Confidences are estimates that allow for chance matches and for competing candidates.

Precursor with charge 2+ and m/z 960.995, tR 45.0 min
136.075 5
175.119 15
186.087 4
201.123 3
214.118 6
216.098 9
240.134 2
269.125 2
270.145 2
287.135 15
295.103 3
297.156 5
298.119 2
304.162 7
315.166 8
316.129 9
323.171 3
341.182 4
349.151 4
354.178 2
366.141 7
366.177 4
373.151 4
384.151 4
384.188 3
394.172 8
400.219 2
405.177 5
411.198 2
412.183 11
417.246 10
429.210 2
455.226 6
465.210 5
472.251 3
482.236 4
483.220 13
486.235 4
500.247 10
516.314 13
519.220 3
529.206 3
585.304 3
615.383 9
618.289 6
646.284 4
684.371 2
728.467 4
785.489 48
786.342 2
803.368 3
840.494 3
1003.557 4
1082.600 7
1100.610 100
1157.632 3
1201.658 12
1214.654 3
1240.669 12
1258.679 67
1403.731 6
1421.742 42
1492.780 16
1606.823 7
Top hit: GGVTNAYGTPW[Dioxidation]GLVVLER
Probability correct: 0.90
Elemental formula: C86H133N23O27; Calculated monoisotopic mass: 1919.9741 Da; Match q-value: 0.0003; Measured neutral mass: 1919.975 Da; Residues whose order the peaks leave open: G1-V3
Marked peaks: 136.075 is Y immonium; 175.119 is y1; 186.087 is int. NA; 201.123 is int. VT; 214.118 is b3; 216.098 is int. TN; 287.135 is y2-NH3; 297.156 is b4-H2O; 304.162 is y2; 315.166 is b4; 316.129 is int. PW[Dioxidation]; 349.151 is int. NAY; 373.151 is int. PW[Dioxidation]G; 400.219 is y3-NH3; 411.198 is b5-H2O; 412.183 is b5-NH3; 417.246 is y3; 429.210 is b5; 472.251 is a6; 482.236 is b6-H2O; 483.220 is b6-NH3; 486.235 is int. PW[Dioxidation]GL; 500.247 is b6; 516.314 is y4; 585.304 is int. PW[Dioxidation]GLV; 615.383 is y5; 646.284 is b7-NH3; 684.371 is int. PW[Dioxidation]GLVV; 728.467 is y6; 785.489 is y7; 803.368 is b9-H2O; 1003.557 is y8; 1082.600 is y9-H2O; 1100.610 is y9; 1201.658 is y10; 1240.669 is y11-H2O; 1258.679 is y11; 1403.731 is y12-H2O; 1421.742 is y12; 1492.780 is y13; 1606.823 is y14

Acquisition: Source species: Prevotella intermedia ATCC 25611 = DSM 20706. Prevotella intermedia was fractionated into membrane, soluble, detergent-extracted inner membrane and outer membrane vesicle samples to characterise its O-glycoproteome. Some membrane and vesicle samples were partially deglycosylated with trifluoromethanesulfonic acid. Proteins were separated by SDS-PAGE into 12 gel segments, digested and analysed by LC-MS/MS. Recorded for this sample: strain: ATCC 25611. Peptides were produced with trypsin as the protease. The peptides were measured on Orbitrap Fusion Lumos.